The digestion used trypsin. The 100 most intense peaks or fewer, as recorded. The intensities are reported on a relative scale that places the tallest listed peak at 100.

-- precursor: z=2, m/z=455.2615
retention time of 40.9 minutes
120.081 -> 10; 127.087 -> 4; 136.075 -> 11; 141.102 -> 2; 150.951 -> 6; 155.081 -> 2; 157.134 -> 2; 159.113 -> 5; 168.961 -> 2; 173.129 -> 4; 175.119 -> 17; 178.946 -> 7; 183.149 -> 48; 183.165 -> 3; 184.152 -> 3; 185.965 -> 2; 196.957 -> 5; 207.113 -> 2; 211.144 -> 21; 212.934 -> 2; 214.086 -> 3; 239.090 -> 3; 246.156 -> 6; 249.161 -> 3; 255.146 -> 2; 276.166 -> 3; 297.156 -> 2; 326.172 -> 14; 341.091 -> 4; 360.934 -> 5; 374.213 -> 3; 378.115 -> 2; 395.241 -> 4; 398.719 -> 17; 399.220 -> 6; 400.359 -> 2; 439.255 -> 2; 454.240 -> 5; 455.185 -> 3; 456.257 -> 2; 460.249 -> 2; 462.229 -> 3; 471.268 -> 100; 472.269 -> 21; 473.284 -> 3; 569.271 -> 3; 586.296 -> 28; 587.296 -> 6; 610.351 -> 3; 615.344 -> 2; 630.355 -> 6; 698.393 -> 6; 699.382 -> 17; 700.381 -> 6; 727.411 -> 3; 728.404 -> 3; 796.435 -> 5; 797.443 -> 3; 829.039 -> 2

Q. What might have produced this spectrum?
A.
1) LPIDPAQR, confident

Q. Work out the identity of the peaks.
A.
  175.119 y1
  183.149 a2
  184.152 a2 isotope
  211.144 b2
  297.156 PAQ internal
  326.172 PID internal
  374.213 y3
  398.719 y7++
  399.220 y7++ isotope
  439.255 b4
  471.268 y4
  472.269 y4 isotope
  569.271 y5-NH3
  586.296 y5
  587.296 y5 isotope
  699.382 y6
  700.381 y6 isotope
  796.435 y7
  797.443 y7 isotope

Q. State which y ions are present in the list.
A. y1, y3, y4, y5, y6 and y7.